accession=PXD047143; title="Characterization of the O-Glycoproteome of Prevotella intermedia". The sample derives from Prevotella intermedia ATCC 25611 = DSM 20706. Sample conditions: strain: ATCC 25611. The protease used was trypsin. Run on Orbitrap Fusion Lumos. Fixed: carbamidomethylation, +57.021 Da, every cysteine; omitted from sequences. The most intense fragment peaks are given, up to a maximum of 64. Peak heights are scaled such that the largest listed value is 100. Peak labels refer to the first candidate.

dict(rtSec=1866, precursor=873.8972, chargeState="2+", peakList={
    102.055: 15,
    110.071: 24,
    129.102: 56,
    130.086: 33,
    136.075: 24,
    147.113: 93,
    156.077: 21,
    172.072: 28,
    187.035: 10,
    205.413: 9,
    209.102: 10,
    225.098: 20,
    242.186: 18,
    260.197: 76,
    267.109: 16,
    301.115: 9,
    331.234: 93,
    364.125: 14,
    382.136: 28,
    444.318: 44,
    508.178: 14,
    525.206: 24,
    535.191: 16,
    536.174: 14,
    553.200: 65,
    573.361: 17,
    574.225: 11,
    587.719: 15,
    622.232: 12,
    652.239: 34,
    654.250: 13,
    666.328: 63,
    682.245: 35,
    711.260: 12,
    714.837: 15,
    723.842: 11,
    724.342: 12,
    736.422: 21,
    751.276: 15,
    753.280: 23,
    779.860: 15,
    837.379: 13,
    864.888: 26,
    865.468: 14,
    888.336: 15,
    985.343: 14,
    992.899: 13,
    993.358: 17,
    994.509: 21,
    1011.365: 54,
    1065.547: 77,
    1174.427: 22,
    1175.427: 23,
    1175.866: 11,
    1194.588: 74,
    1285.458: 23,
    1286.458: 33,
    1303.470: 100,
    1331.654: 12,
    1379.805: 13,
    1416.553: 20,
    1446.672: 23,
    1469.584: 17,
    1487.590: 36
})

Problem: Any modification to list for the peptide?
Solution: Yes. Modification entry: formylation on S4.

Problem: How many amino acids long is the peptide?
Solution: Peptide length = 15 residues.

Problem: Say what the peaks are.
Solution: 147.113 -> y1, 260.197 -> y2, 331.234 -> y3, 444.318 -> y4, 573.361 -> y5, 736.422 -> y6, 865.468 -> y7, 994.509 -> y8, 1065.547 -> y9, 1194.588 -> y10, 1331.654 -> y11, 666.328 -> y11 2+, 1446.672 -> y12, 723.842 -> y12 2+, 172.072 -> b2, 301.115 -> b3, 553.200 -> b5, 682.245 -> b6, 753.280 -> b7, 1011.365 -> b9, 1174.427 -> b10, 587.719 -> b10 2+, 1303.470 -> b11, 652.239 -> b11 2+, 1416.553 -> b12, 1487.590 -> b13, 129.102 -> y1-H2O, 130.086 -> y1-NH3, 242.186 -> y2-H2O, 714.837 -> y12-H2O 2+, 535.191 -> b5-H2O, 536.174 -> b5-NH3, 993.358 -> b9-H2O, 1285.458 -> b11-H2O, 1469.584 -> b13-H2O, 525.206 -> a5, 654.250 -> a6, 864.888 -> precursor-H2O 2+, 267.109 -> int(HE), 364.125 -> int(ES[Formyl]H-H2O), 382.136 -> int(ES[Formyl]H), 102.055 -> imm(E), 110.071 -> imm(H), 136.075 -> imm(Y), 724.342 -> y12 2+ isotope, 1175.427 -> b10 isotope, 1286.458 -> b11-H2O isotope

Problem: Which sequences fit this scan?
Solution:
1. GNES[Formyl]HEAEEYEIALK (confidence 90%)

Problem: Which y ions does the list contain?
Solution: y1, y2, y3, y4, y5, y6, y7, y8, y9, y10, y11 and y12.

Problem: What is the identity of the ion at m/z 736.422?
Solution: m/z 736.422 is identified as y6, representing the last 6 residues (YEIALK), charge 1+.